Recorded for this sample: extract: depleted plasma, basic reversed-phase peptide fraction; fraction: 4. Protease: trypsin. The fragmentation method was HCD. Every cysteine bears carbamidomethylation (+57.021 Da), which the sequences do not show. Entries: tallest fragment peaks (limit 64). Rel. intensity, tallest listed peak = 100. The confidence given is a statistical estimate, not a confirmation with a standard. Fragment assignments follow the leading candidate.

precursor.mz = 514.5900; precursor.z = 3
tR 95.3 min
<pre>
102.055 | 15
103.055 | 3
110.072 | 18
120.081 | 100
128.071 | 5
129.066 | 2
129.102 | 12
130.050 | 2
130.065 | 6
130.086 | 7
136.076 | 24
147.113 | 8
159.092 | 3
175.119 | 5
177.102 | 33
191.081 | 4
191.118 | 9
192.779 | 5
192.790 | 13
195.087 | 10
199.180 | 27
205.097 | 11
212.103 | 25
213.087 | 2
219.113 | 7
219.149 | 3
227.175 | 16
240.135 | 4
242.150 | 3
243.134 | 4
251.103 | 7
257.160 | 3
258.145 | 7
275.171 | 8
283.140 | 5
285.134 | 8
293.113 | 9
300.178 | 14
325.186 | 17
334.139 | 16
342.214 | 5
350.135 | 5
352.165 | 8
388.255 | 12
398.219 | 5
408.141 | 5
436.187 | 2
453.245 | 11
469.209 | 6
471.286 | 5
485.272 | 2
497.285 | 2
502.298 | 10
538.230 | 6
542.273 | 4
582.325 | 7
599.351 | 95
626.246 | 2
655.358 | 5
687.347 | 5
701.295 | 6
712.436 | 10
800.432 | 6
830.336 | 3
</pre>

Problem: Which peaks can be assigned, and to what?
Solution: 102.06 (Imm-E), 120.08 (Imm-F), 129.10 (y_1-H2O), 130.09 (y_1-NH3), 136.08 (Imm-Y), 147.11 (y_1), 177.10 (a_2), 191.12 (int FA-CO), 205.10 (b_2), 212.10 (int PN), 219.11 (int FA), 242.15 (int LQ), 243.13 (int EI), 257.16 (y_2-H2O), 258.15 (y_2-NH3), 275.17 (y_2), 293.11 (int YE), 300.18 (y_5^2+), 325.19 (int IPN), 334.14 (int FAD), 350.14 (int ADY), 352.17 (b_3), 388.26 (y_3), 408.14 (int DYE), 453.25 (int PNLQ), 485.27 (y_4-NH3), 502.30 (y_4), 538.23 (b_5), 582.33 (y_5-NH3), 599.35 (y_5), 701.30 (b_6), 712.44 (y_6), 830.34 (b_7)

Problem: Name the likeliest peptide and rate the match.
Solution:
1) GFFADYEIPNLQK (99%)

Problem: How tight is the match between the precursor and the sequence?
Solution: The deviation from the calculated m/z of 514.5927 is -5.2 ppm.

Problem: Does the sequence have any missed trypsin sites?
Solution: No missed cleavages.

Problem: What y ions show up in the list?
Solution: y1, y2, y3, y4, y5 and y6.